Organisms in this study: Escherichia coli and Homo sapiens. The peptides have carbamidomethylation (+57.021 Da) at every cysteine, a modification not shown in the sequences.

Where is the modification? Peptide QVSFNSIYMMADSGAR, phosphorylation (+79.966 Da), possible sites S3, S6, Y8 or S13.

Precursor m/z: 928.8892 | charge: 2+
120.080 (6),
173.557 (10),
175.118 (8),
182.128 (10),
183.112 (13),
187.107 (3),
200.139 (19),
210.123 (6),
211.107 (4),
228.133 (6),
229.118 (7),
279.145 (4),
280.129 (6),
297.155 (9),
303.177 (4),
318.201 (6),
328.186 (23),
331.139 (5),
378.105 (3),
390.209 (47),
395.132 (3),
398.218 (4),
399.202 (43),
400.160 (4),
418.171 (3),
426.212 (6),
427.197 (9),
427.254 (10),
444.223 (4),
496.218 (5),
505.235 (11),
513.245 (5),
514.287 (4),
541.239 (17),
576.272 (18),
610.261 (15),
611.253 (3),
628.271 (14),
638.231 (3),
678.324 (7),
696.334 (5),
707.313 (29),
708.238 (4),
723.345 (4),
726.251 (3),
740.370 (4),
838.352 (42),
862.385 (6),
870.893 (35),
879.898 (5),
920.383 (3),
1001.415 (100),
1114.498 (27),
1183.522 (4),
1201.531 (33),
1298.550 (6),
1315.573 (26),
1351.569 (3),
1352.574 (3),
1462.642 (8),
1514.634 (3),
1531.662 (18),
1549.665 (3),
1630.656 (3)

Ion evidence (y11 at 1201.531, y12 at 1315.573 and y13 at 1462.642) fits S3, not S6. The modification must be on S3, not on Y8, to fit y10 at 1114.498, y11 at 1201.531 and y12 at 1315.573. y4 at 390.209, y8 at 838.352 and y9 at 1001.415 can be matched with the modification on S3, but not with it on S13. The modified site is S3, giving QVS[+79.9663]FNSIYMMADSGAR.

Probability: 0.99
Peak labels:
y1 175.118
y3 303.177
y4 390.209
y5 505.235
y6 576.272
y7 707.313
y8 838.352
y9 1001.415
y10 1114.498
y11 1201.531
y12 1315.573
y13 1462.642
b2 228.133
b3 395.132
y12-NH3 1298.550
y14-H3PO4 1531.662
b2-H2O 210.123
b2-NH3 211.107
b3-H3PO4 297.155
b3-NH3 378.105
b4-H3PO4 444.223
b5-H2O 638.231
b6-NH3 726.251
b10-H3PO4 1183.522
a2 200.139
precursor-H3PO4^2 879.898
imm F 120.080